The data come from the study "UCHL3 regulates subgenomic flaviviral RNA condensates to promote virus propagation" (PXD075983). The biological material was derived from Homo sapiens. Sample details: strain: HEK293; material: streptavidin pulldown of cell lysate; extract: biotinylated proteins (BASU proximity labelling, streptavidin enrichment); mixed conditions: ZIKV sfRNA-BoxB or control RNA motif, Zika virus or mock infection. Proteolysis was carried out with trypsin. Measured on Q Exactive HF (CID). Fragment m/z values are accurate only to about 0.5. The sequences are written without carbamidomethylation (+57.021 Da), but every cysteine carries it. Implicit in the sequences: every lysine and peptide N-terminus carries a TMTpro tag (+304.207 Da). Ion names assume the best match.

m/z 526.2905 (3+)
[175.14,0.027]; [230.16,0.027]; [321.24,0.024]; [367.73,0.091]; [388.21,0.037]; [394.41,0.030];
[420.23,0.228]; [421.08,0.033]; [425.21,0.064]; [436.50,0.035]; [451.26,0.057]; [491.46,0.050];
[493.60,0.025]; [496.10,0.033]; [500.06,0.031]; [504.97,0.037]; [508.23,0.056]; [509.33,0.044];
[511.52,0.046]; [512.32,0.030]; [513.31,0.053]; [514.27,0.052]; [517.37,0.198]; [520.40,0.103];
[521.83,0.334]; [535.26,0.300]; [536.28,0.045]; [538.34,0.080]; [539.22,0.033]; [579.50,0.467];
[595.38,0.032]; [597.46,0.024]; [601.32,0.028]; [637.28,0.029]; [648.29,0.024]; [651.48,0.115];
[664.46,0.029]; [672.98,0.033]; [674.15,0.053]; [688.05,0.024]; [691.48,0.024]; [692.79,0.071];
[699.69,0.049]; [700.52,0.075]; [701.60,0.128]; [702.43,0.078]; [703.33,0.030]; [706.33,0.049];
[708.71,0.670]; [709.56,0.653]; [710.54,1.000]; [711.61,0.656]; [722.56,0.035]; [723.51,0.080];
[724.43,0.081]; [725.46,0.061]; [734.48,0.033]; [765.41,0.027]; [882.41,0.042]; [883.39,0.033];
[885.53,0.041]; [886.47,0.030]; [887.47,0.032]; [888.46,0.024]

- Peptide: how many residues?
  Residue count: 8.

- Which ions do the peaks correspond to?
  175.14 [y1], 708.71 [y3], 521.83 [y6++], 579.50 [y7++], 420.23 [b1], 535.26 [b2], 706.33 [b4], 651.48 [b6++], 701.60 [b7++], 517.37 [b2-H2O], 520.40 [prec-H2O+++], 421.08 [b1 isotope], 536.28 [b2 isotope]

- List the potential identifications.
  DDGNYKTR
Chance of being right: 0.99

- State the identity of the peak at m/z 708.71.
  Identity of m/z 708.71: y3 - the last 3 residues (KTR), charge 1+.

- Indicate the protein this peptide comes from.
  Green fluorescent protein (GFP, P42212, Aequorea victoria), residues 102 to 109.

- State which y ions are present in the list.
  y1, y3, y6 and y7.